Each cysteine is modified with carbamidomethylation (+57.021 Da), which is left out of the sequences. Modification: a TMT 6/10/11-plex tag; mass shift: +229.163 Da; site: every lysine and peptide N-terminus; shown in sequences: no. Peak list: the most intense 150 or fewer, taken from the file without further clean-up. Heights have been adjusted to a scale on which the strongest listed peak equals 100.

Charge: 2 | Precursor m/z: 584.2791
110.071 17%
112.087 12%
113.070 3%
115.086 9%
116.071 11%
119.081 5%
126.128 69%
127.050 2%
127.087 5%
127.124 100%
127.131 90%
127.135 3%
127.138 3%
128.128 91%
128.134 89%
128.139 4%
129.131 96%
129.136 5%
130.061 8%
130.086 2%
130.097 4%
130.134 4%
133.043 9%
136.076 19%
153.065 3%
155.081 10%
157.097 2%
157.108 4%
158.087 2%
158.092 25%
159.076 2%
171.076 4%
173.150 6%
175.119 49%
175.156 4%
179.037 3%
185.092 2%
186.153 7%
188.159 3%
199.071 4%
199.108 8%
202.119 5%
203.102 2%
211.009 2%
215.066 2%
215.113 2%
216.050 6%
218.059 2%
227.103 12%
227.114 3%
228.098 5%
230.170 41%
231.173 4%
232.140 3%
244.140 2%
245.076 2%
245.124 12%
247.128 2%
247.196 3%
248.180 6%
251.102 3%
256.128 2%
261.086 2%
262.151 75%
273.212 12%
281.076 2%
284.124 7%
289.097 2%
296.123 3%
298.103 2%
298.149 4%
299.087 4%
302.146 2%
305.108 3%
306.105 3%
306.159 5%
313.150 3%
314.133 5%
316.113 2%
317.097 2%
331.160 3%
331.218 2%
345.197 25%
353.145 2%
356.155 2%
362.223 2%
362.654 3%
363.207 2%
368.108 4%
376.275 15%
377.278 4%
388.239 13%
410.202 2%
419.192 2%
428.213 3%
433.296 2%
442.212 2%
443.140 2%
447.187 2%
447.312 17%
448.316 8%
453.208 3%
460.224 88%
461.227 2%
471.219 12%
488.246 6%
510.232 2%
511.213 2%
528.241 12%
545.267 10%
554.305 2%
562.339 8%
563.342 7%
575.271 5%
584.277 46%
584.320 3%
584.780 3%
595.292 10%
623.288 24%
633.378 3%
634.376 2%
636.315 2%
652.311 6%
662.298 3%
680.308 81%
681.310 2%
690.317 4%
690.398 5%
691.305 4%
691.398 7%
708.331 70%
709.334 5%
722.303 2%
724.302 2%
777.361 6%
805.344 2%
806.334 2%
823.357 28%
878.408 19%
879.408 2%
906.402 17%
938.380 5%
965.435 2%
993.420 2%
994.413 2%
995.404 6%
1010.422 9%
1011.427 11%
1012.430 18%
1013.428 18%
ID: DDYGPESR
Assignment confidence: very strong
Modified residues: only the fixed ones
Formula: C46[13C]4H75N12[15N]O19
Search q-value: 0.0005
Measured neutral mass: 1166.544 Da
Residues whose order the peaks leave open: none
Peak assignments: 127.124 is reporter ion; 129.131 is reporter ion; 128.128 is reporter ion; 127.131 is reporter ion; 128.134 is reporter ion; 460.224 is b2; 680.308 is b4; 262.151 is y2; 708.331 is y6; 126.128 is reporter ion; 175.119 is y1; 584.277 is parent++; 230.170 is tag ion; 823.357 is y7; 345.197 is b1; 158.092 is y1-NH3; 623.288 is b3; 878.408 is a6; 136.076 is imm Y; 906.402 is b6; 227.103 is PE internal; 245.124 is y2-NH3; 112.087 is imm R-NH3; 528.241 is y5-NH3; 471.219 is y4-NH3; 595.292 is a3; 155.081 is GP internal; 545.267 is y5; 199.108 is PE-CO internal; 284.124 is GPE internal; 652.311 is a4; 488.246 is y4; 777.361 is b5; 127.087 is GP-CO internal; 575.271 is parent-H2O++; 129.136 is reporter ion; 709.334 is y6 iso1; 314.133 is PES internal; 130.134 is reporter ion; 691.305 is y6-NH3; 690.317 is y6-H2O; 231.173 is tag ion iso1; 128.139 is reporter ion; 157.108 is y1-H2O; 662.298 is b4-H2O; 127.135 is reporter ion; 296.123 is PES-H2O internal; 584.780 is parent++ iso1; 127.138 is reporter ion; 681.310 is b4 iso1; 244.140 is y2-H2O; 461.227 is b2 iso1; 447.187 is YGPE internal; 442.212 is b2-H2O; 805.344 is y7-H2O; 879.408 is a6 iso1; 806.334 is y7-NH3

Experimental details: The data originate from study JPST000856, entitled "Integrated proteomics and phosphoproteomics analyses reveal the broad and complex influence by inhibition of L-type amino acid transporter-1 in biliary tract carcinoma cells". The sample material stems from Homo sapiens. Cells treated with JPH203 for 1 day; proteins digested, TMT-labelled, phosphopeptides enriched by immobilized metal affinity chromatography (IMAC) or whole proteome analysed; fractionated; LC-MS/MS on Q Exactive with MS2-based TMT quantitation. Sample conditions: strain: KKU-055; material: biliary tract cancer cells; extract: whole proteome. Enzyme used for proteolysis: trypsin. What were the spectra measured on? Q Exactive.